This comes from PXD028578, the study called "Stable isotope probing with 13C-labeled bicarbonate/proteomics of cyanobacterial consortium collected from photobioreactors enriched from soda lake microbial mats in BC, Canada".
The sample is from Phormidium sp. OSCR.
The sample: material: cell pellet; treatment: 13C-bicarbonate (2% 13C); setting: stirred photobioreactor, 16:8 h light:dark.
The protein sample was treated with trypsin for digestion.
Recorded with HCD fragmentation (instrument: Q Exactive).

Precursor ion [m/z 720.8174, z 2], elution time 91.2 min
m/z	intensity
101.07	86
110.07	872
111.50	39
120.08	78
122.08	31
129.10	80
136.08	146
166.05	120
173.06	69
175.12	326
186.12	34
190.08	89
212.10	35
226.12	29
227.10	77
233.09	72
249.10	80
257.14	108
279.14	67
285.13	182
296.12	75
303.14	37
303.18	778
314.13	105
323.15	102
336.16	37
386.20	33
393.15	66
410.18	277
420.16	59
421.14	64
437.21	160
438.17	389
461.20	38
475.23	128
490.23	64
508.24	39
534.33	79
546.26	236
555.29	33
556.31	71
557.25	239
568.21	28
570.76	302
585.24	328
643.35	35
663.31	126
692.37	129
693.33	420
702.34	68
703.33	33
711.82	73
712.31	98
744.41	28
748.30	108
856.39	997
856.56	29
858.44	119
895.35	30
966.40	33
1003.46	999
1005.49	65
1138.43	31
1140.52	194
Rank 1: DGQHFYFAGDGAR
Confidence: 0.99
PTMs: none; Calculated mass: 1439.6218 Da; Precursor error: -1.1 ppm; Explained intensity: 78%; Bonds covered: 10 of 12; Order not shown by the fragments: G9-D10, G11-A12
Peak assignments: 101.07 is Q immonium | 110.07 is H immonium | 120.08 is F immonium | 136.08 is Y immonium | 173.06 is b2 | 175.12 is y1 | 257.14 is HF-CO internal | 285.13 is HF internal | 303.18 is y3 | 323.15 is GQH internal | 410.18 is a4 | 420.16 is b4-H2O | 421.14 is b4-NH3 | 438.17 is b4 | 475.23 is y5 | 546.26 is y6 | 557.25 is a5 | 568.21 is b5-NH3 | 570.76 is y10++ | 585.24 is b5 | 663.31 is y12++ | 693.33 is y7 | 712.31 is p-NH3++ | 748.30 is b6 | 856.39 is y8 | 966.40 is b8 | 1003.46 is y9 | 1140.52 is y10